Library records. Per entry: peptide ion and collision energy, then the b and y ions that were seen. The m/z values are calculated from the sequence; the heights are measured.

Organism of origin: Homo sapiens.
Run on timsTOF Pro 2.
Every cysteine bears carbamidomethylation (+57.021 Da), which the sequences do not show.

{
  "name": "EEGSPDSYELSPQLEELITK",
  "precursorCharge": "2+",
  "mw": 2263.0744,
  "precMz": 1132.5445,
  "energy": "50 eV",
  "ms2": {"361.245": [72, "y3"], "474.329": [100, "y4"], "603.371": [92, "y5"], "615.226": [58, "b6"], "702.258": [54, "b7"], "732.414": [62, "y6"], "845.498": [44, "y7"], "865.321": [67, "b8"], "994.364": [78, "b9"], "1070.609": [53, "y9"], "1107.448": [34, "b10"], "1157.641": [80, "y10"], "1194.480": [44, "b11"], "1270.725": [45, "y11"], "1399.768": [62, "y12"], "1562.831": [76, "y13"]}
}

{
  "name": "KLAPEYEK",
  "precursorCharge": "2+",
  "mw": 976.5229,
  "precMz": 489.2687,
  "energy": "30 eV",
  "ms2": {"439.219": [54, "y3"], "539.319": [100, "b5"], "665.314": [74, "y5"], "736.351": [42, "y6"], "831.425": [46, "b7"], "849.435": [38, "y7"]}
}

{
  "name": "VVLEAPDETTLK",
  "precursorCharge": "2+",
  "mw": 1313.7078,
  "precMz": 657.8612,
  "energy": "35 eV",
  "ms2": {"199.144": [34, "b2"], "312.228": [36, "b3"], "361.245": [22, "y3"], "441.271": [49, "b4"], "462.292": [33, "y4"], "512.308": [15, "b5"], "591.335": [38, "y5"], "706.362": [40, "y6"], "724.388": [27, "b7"], "803.415": [100, "y7"], "874.452": [63, "y8"], "1003.494": [67, "y9"], "1116.578": [32, "y10"], "1215.647": [40, "y11"]}
}

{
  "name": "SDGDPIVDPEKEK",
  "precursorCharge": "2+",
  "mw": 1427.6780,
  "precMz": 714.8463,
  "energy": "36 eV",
  "ms2": {"375.115": [26, "b4"], "404.250": [37, "y3"], "472.167": [58, "b5"], "533.293": [30, "y4"], "585.251": [30, "b6"], "630.346": [100, "y5"], "684.320": [16, "b7"], "745.373": [40, "y6"], "799.347": [25, "b8"], "844.441": [39, "y7"], "957.525": [13, "y8"], "1054.578": [27, "y9"], "1169.605": [12, "y10"], "1282.580": [15, "b12"]}
}

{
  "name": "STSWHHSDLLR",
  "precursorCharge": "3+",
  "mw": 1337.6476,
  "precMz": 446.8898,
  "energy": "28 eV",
  "ms2": {"370.706": [100, "y6 2+"], "401.287": [45, "y3"], "412.178": [66, "b7 2+"], "575.791": [90, "y9 2+"], "603.346": [99, "y5"], "626.315": [75, "y10 2+"], "740.405": [77, "y6"], "877.464": [68, "y7"]}
}

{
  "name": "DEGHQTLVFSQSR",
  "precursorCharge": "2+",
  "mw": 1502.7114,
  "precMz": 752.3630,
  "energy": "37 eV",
  "ms2": {"390.210": [85, "y3"], "439.157": [86, "b4"], "477.242": [100, "y4"], "567.216": [65, "b5"], "624.310": [74, "y5"], "668.263": [44, "b6"], "723.378": [66, "y6"], "781.348": [32, "b7"], "836.462": [95, "y7"], "880.416": [81, "b8"], "937.510": [39, "y8"], "1065.569": [58, "y9"]}
}

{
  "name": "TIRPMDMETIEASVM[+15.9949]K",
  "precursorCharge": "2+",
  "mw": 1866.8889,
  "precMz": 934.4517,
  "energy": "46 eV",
  "ms2": {"294.148": [100, "y2"], "393.217": [40, "y3"], "551.286": [60, "y5"], "714.360": [5, "b6"], "974.443": [34, "b8"], "1075.491": [54, "b9"], "1475.687": [51, "b13"]}
}

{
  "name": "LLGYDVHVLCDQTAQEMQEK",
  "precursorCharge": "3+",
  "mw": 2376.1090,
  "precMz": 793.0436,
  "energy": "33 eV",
  "ms2": {"227.175": [57, "b2"], "664.297": [34, "y5"], "757.869": [63, "b13 2+"], "792.356": [81, "y6"], "793.388": [80, "b14 2+"], "863.393": [45, "y7"], "897.483": [42, "b8"], "964.440": [41, "y8"], "965.935": [90, "y16 2+"], "1075.978": [100, "y18 2+"], "1092.499": [61, "y9"], "1132.520": [59, "y19 2+"], "1413.683": [68, "b12"]}
}

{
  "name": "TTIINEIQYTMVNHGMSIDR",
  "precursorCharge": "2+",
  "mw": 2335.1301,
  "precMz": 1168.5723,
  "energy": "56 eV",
  "ms2": {"316.187": [72, "b3"], "429.271": [69, "b4"], "672.356": [74, "b6"], "678.324": [100, "y6"], "785.440": [29, "b7"], "815.383": [63, "y7"], "913.499": [36, "b8"], "929.426": [48, "y8"], "1028.494": [25, "y9"], "1260.582": [31, "y11"], "1423.646": [21, "y12"], "1551.704": [49, "y13"]}
}

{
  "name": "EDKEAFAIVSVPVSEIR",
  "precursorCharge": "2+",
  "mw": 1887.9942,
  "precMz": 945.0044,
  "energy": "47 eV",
  "ms2": {"573.251": [40, "b5"], "700.399": [66, "y6"], "720.320": [92, "b6"], "791.357": [70, "b7"], "799.467": [100, "y7"], "886.499": [7, "y8"], "904.441": [54, "b8"], "985.568": [48, "y9"], "1098.652": [69, "y10"], "1169.689": [50, "y11"]}
}